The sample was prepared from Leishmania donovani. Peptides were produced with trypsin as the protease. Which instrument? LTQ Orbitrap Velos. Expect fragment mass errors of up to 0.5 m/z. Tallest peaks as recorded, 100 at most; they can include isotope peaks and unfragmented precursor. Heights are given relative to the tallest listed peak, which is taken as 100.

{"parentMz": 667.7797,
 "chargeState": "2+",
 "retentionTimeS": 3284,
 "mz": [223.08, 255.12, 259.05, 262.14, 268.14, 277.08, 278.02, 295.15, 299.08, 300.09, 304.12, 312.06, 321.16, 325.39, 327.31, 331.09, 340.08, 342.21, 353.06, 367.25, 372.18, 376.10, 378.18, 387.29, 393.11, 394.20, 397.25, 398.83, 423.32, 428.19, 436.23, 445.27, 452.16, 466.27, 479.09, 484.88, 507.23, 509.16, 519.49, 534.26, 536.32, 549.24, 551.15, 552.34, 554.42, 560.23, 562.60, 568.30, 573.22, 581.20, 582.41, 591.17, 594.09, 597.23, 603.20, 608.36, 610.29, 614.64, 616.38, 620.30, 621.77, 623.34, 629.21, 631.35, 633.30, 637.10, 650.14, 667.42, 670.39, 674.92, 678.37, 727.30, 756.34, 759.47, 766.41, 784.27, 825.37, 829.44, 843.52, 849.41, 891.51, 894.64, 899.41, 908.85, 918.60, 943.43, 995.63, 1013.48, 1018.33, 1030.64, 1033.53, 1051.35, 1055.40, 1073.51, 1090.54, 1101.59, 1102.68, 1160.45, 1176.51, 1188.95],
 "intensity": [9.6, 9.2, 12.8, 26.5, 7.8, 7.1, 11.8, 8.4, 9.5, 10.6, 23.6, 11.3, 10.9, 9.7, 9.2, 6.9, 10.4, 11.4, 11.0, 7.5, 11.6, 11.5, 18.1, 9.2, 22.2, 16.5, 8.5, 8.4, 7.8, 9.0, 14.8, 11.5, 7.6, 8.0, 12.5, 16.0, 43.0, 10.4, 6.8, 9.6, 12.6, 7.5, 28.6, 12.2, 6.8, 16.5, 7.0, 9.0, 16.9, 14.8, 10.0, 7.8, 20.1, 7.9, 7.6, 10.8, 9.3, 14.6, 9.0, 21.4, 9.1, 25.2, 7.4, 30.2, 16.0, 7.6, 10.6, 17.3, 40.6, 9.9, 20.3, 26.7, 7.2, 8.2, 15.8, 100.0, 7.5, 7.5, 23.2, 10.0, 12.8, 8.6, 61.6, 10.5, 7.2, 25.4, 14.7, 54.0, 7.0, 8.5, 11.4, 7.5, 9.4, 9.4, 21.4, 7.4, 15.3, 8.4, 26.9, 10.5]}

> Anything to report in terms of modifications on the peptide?
The answer is no.

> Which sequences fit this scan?
  ASYNDGGYNMSR - 0.99

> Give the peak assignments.
y2 at 262.14 | b3-H2O at 304.12 | y3 at 393.11 | b4 at 436.23 | y4 at 507.23 | b5-NH3 at 534.26 | b5 at 551.15 | b5 13C at 552.34 | b6-NH3 at 591.17 | b6 at 608.36 | y5 at 670.39 | y6 at 727.30 | y7 at 784.27 | y8 at 899.41 | y9 at 1013.48 | b10-H2O at 1055.40 | b10 at 1073.51 | b11 at 1160.45 | y10 at 1176.51

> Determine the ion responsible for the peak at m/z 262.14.
m/z 262.14, ion y2, the last 2 residues (SR), charge 1+.

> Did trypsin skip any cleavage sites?
None were missed.

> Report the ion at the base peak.
Peak at m/z 784.27, assigned y7: the last 7 residues (GGYNMSR), charge 1+.